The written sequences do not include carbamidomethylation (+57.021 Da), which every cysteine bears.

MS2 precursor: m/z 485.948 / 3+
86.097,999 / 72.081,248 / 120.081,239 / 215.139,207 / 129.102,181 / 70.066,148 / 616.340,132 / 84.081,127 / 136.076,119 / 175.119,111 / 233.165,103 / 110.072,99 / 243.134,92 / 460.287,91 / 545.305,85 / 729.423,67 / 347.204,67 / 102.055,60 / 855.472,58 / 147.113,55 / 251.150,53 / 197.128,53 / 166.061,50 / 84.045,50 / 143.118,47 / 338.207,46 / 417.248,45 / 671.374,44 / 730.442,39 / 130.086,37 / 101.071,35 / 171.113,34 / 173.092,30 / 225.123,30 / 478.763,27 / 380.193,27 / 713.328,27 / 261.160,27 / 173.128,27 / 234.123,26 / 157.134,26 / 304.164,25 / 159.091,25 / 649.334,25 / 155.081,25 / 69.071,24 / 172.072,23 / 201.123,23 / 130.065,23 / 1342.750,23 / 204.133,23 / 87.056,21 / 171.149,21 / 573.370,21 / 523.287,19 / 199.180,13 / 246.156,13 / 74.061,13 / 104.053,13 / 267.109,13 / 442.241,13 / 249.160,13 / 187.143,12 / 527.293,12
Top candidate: IHEIKDFLITAR, high, 95%
Molecular formula: C67H110N18O18; Intensity explained: 45%; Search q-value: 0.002; Source protein: Large ribosomal subunit protein eL38 (NEMVEDRAFT_v1g226298, A7RKV4); Location: 5-16; Organism: Nematostella vectensis; Neutral mass: 1454.822 Da; Stretches of unproven order: I4-F7
Peak annotations: [(74.061, "imm. T"), (84.045, "imm. E-H2O"), (84.081, "imm. K-NH3"), (86.097, "imm. L/I"), (102.055, "imm. E"), (110.072, "imm. H"), (120.081, "imm. F"), (175.119, "y1"), (246.156, "y2"), (251.150, "b2"), (347.204, "y3"), (380.193, "b3"), (442.241, "b7^2+"), (460.287, "y4"), (573.370, "y5"), (1342.750, "y11")]

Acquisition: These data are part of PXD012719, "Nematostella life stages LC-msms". Sample origin: Nematostella vectensis. Enzyme: trypsin. MS instrument: Q Exactive. Fragment m/z values are singly charged equivalents where a charge could be assigned, and as recorded otherwise.